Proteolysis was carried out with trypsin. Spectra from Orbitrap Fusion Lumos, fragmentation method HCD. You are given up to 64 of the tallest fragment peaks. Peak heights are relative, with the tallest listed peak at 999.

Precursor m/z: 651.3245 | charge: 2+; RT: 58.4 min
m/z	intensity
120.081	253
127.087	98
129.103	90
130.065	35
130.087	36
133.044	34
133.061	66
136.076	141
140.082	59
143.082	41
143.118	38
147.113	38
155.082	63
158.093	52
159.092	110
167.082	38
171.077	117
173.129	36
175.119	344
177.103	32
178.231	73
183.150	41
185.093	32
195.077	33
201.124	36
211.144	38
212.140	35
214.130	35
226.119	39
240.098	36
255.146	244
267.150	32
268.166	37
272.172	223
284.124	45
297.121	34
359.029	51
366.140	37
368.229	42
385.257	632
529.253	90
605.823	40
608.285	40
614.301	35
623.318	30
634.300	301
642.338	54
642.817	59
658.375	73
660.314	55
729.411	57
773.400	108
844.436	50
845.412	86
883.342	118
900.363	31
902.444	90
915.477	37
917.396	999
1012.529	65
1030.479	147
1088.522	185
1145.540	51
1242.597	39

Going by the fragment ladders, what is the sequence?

The precursor at m/z 651.3245 with charge 2+ has a neutral mass of 1300.634 Da.

Series: y; read from: C-terminus; start: water plus a proton (19.018):
y1 175.119: +156.101 = R
y2 272.172: +97.053 = P
y3 385.257: +113.085 = L/I
y5 660.314: +275.057 = tentatively C(+57.02) + D, order unknown
y6 773.400: +113.086 = L/I
y7 902.444: +129.044 = E
y8 1088.522: +186.078 = W
What remains between the final y ion and the whole peptide (MH+)? 213.12 = R with the terminal +57.02

The b ions, taken from the N-terminus, build up from a proton (1.007):
b1 214.130: +213.123 = R with the terminal +57.02
b3 529.253: +315.123 = tentatively E + W, order unknown
b4 642.338: +113.085 = L/I
b6 917.396: +275.058 = tentatively C(+57.02) + D, order unknown
b7 1030.479: +113.083 = L/I
Taking water and the last b ion from MH+ leaves 253.15 = tentatively P + R, order unknown

Sequence with mass gaps: [+57.0215]-RWEL<275.058>LPR. L is written for L/I.

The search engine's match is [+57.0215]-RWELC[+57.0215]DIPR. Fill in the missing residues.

- C[+57.0215]D: calculated 275.058, observed 275.058
Its calculated mass is 1300.635 Da, and the precursor gives 1300.634.

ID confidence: 85%
Matched peaks:
917.396 b6
385.257 y3
175.119 y1
255.146 y2-NH3
272.172 y2
1088.522 y8
1030.479 b7
159.092 Imm-W
773.400 y6
902.444 y7
529.253 b3
642.817 prec-NH3 2+
660.314 y5
642.338 b4
158.093 y1-NH3
368.229 y3-NH3
183.150 int IP-CO
211.144 int IP
214.130 b1
133.044 Imm-C(cam)
900.363 b6-NH3